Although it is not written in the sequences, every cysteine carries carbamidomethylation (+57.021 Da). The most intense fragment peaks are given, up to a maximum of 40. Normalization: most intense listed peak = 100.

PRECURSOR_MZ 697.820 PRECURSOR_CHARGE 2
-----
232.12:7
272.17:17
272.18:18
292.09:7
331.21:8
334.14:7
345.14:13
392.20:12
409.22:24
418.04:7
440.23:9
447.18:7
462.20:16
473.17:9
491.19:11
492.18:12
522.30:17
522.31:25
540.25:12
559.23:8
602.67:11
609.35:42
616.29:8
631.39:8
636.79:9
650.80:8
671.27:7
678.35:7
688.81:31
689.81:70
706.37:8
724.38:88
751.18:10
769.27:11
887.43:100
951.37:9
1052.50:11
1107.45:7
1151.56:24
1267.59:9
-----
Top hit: QDTYYDSLHPR (prob. 99%)
Modifications: none; Formula: C61H87N17O21; Calculated monoisotopic mass: 1393.6262 Da; Backbone bonds with an ion: 8 of 10; Protein's organism: Schizosaccharomyces pombe; Measured neutral mass: 1393.625 Da
Peak annotations:
m/z 272.17: y2
m/z 345.14: b3
m/z 392.20: y3-NH3
m/z 409.22: y3
m/z 491.19: b4-NH3
m/z 522.31: y4
m/z 609.35: y5
m/z 671.27: b5
m/z 688.81: p-H2O 2+
m/z 706.37: y6-H2O
m/z 724.38: y6
m/z 769.27: b6-NH3
m/z 887.43: y7
m/z 1151.56: y9

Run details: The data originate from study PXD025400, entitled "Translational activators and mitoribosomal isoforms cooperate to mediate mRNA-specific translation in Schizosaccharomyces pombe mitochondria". Species sampled: Schizosaccharomyces pombe 927. For digestion, trypsin was used. Instrument of acquisition: timsTOF Pro.